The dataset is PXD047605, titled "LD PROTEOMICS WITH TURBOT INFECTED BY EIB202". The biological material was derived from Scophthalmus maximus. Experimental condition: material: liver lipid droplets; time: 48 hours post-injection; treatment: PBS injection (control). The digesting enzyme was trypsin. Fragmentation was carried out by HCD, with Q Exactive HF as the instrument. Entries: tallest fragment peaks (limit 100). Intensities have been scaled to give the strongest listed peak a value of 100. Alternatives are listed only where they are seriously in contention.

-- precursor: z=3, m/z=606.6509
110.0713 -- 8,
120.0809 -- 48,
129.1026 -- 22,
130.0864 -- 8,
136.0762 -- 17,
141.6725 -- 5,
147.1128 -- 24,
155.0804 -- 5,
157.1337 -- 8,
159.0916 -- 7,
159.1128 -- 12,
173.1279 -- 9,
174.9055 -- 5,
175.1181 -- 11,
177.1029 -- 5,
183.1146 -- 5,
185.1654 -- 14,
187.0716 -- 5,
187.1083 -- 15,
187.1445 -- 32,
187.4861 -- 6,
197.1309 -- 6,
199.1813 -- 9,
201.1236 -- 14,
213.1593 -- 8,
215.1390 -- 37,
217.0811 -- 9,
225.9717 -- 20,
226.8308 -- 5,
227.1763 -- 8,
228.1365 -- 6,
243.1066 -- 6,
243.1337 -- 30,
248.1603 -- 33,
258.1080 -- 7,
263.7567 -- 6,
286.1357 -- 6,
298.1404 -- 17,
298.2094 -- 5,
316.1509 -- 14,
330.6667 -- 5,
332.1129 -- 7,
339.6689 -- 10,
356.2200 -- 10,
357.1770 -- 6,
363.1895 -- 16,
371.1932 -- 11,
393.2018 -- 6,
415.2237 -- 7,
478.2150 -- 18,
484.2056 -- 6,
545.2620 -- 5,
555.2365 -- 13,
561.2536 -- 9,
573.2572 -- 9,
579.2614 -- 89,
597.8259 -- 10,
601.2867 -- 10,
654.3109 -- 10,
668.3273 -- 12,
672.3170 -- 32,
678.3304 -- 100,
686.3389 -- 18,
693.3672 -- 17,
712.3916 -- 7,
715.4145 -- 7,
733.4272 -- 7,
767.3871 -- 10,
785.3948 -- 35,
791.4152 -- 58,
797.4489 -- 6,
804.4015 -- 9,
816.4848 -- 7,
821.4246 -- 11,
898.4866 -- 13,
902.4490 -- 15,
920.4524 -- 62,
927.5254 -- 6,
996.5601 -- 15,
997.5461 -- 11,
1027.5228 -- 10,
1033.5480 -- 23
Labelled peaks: 147.1128 = y1 +K, 248.1603 = y2 +T, 363.1895 = y3 +D, 478.2150 = y4 +D, 579.2614 = y5 +T, 678.3304 = y6 +V, 339.6689 = y6^2+, 791.4152 = y7 +L, 920.4524 = y8 +E, 1033.5480 = y9 +L, 187.1083 = b2 +VS, 316.1509 = b3 +E, 415.2237 = b4 +V, 601.2867 = b6 +AD, 672.3170 = b7 +A, 785.3948 = b8 +L, 898.4866 = b9 +L, 1027.5228 = b10 +E, 129.1026 = y1-H2O, 130.0864 = y1-NH3, 561.2536 = y5-H2O, 330.6667 = y6-H2O^2+, 902.4490 = y8-H2O, 693.3672 = y13-H2O^2+, 298.1404 = b3-H2O, 654.3109 = b7-H2O, 767.3871 = b8-H2O, 159.1128 = a2, 173.1279 = int VT-CO, 183.1146 = int VT-H2O, 185.1654 = int LV-CO, 187.0716 = int AD, 199.1813 = int LL-CO, 201.1236 = int VT, 213.1593 = int LV, 215.1390 = int LE-CO, 217.0811 = int SE, 227.1763 = int LL, 243.1337 = int LE, 258.1080 = int ADA, 356.2200 = int LLE, 357.1770 = int VADA, 371.1932 = int ADAL
Rank 1: VSEVADALLELVTDDTK (confidence 0.99)
Elemental formula: C78H132N18O31 | Theoretical neutral mass: 1816.9306 Da | Error: +0.2 ppm | Matched intensity: 69% | Bonds covered: 14 of 16 | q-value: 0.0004 | Protein's organism: Scophthalmus maximus | Precursor neutral mass: 1816.931 Da | Specificity: one end was not made by the enzyme | Order not fixed by the main ion series: V1-S2, A5-D6